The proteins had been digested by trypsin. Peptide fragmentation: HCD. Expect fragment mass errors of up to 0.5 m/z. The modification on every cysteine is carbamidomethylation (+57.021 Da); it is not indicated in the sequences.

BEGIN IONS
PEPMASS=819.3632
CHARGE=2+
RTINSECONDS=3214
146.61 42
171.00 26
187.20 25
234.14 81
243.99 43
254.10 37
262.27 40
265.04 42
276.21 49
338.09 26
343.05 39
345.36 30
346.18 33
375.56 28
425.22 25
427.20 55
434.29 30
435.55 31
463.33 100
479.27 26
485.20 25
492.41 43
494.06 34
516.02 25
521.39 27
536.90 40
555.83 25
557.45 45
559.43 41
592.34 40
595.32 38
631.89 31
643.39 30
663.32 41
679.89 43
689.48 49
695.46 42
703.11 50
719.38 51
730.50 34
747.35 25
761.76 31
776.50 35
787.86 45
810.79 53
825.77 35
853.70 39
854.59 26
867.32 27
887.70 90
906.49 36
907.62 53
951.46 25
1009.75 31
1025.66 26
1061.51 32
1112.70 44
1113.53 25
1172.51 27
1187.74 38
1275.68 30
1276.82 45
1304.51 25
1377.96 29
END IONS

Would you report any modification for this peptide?
No modification to report.

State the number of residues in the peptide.
It has 15 residues.

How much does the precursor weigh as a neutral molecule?
(m/z − 1.00728) × 2 = 1636.712 Da.

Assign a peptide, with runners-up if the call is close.
- NFTYSYDSTAAAGNR (high, 99%)

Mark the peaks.
m/z 234.14: a2
m/z 262.27: b2
m/z 345.36: b3-H2O
m/z 346.18: y3
m/z 559.43: y6
m/z 595.32: b5-H2O
m/z 747.35: y8
m/z 776.50: b6
m/z 810.79: prec-H2O²⁺
m/z 1025.66: y10
m/z 1112.70: y11
m/z 1113.53: y11+i
m/z 1275.68: y12

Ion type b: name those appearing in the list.
b2 and b6.